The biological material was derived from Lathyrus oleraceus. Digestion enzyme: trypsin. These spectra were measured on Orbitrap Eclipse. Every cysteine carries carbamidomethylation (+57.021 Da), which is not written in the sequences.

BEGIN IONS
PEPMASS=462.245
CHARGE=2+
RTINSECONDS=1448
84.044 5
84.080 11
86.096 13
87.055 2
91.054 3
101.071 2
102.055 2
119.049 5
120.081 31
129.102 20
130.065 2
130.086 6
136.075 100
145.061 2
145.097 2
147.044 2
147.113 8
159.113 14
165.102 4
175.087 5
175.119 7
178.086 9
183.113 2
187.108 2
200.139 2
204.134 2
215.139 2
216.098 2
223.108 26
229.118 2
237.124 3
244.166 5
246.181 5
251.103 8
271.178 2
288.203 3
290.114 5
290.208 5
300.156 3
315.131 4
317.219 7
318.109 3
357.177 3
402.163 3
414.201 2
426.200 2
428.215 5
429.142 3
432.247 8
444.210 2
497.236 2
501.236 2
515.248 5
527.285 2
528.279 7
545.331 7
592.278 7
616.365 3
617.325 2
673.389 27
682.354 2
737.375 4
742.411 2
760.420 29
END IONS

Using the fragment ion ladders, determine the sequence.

Neutral precursor mass: 922.475 Da, from m/z 462.245 at charge 2+.

y ladder, read from the C-terminal end, beginning with water plus a proton (19.018):
y1 147.113: +128.095 = K
y2 246.181: +99.068 = V
y3 317.219: +71.038 = A
y4 432.247: +115.028 = D
y5 545.331: +113.084 = L/I
y6 616.365: +71.034 = A
y7 673.389: +57.024 = G
y8 760.420: +87.031 = S
What remains between the final y ion and the whole peptide (MH+)? 163.06 = Y

The matched peptide is YSGAIDAVK, calculated mass 922.476 Da. Note that the steps do not separate L from I.

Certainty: 0.99
Assignments: y1 +K 147.113 | y2 +V 246.181 | y3 +A 317.219 | y4 +D 432.247 | y5 +I 545.331 | y6 +A 616.365 | y7 +G 673.389 | y8 +S 760.420 | b2 +YS 251.103 | y1-H2O 129.102 | y1-NH3 130.086 | y8-H2O 742.411 | b3-H2O 290.114 | a2 223.108 | internal SG 145.061 | internal SGA 216.098 | internal ID 229.118 | internal AID 300.156 | internal GAID 357.177 | immonium K-NH3 84.080 | immonium L/I 86.096 | immonium Y 136.075